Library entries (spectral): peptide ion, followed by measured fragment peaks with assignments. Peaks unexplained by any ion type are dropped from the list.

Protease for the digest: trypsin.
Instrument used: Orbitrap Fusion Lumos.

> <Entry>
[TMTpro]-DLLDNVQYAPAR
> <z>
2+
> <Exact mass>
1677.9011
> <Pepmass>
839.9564
m/z (Th)	Int.	Annotation
175.118	10	y1
305.214	9	whole tag
326.181	24	y3-NH3
343.207	18	y3
414.244	14	y4
420.240	39	b1
533.324	19	b2
577.308	12	y5
646.408	18	b3
761.433	37	b4
831.441	9	precursor-NH3++
875.478	24	b5
918.476	100	y8
974.546	21	b6
1033.501	20	y9
1102.604	14	b7
1146.587	19	y10
1259.670	66	y11
1265.661	9	b8
Estimated probability: 0.99